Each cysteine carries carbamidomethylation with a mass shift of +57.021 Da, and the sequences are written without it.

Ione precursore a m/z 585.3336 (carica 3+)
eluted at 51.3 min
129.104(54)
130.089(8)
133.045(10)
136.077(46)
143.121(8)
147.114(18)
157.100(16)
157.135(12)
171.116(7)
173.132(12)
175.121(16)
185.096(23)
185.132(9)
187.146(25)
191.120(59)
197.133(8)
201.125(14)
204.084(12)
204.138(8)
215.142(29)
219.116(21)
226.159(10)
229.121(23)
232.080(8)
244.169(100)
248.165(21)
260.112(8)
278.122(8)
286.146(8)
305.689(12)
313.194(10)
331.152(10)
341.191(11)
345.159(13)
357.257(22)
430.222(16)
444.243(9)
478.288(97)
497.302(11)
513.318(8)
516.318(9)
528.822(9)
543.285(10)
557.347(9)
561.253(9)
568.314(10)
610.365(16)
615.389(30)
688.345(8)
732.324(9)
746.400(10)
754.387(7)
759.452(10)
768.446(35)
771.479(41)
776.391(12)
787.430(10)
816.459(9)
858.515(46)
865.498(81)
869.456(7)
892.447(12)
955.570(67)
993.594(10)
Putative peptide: AFGSGIDIKPGTPPIAGR, 90%
Molecular formula: C79H128N22O23
Calculated monoisotopic mass: 1752.9523 Da
Share of listed intensity explained: 22%
Organism: Homo sapiens
Measured neutral mass: 1752.979 Da
Order not shown by the fragments: A1-F2, G3-I8, G11-T12, P14-G17
Peak annotations: y1 (175.121), a2 (191.120), b2 (219.116), y6^2 (305.689), b4-H2O (345.159), y10^2 (497.302), y5 (513.318), y6 (610.365), y8 (768.446), y9 (865.498), y10 (993.594)

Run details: The sample derives from Homo sapiens. Recorded for this sample: strain: HK-2; material: cells; treatment: sodium oxalate. Cleavage enzyme: trypsin. The instrument was Q Exactive, and the fragmentation method was HCD.